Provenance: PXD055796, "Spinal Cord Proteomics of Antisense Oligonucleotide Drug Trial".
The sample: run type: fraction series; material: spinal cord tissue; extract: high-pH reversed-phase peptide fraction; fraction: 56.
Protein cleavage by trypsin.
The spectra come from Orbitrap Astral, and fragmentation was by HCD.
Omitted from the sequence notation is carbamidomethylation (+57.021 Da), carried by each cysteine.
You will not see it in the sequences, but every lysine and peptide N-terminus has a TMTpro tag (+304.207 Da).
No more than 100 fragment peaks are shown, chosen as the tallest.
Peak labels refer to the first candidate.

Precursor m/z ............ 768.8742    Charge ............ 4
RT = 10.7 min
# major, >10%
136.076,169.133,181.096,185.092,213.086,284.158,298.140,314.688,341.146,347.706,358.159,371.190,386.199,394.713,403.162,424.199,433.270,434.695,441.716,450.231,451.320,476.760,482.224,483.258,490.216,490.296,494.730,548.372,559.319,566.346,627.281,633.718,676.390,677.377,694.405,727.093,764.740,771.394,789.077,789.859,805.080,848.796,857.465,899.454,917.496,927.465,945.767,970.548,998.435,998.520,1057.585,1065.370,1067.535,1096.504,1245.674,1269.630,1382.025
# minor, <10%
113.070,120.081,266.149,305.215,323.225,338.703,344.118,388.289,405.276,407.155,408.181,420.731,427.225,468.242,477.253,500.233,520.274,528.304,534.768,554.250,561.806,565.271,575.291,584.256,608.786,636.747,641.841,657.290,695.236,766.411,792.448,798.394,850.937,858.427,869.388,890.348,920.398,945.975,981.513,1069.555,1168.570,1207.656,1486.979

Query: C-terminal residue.
Lysine, i.e. K.

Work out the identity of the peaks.
y1 = 451.320; y2 = 566.346; y3 = 694.405; y3 2+ = 347.706; y4 = 857.465; y5 = 970.548; y6 = 1057.585; y8 = 1245.674; b1 = 433.270; b2 = 490.296; b3 = 657.290; b5 = 869.388; b7 = 1096.504; y3-H2O = 676.390; y3-NH3 = 677.377; y3-H2O 2+ = 338.703; y4-NH3 2+ = 420.731; b3-H3PO4 = 559.319; b5-H3PO4 = 771.394; b6-H3PO4 = 899.454; b7-H3PO4 = 998.520; a1 = 405.276; int. VSP-H2O = 266.149; int. VSP = 284.158; int. PDQ = 341.146; int. SPVS = 371.190; int. YQD = 407.155; immonium Y = 136.076; whole tag = 305.215

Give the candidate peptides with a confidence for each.
QGS[Phospho]PDQVSPVSEMTSTSLYQDK
ID confidence: 99%

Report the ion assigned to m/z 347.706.
m/z 347.706 is y3 2+: the last 3 residues (QDK), charge 2+.

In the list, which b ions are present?
b1, b2, b3, b5 and b7.

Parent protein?
Microtubule-associated protein 1B (MAP1B, P46821), residues 1436 to 1457.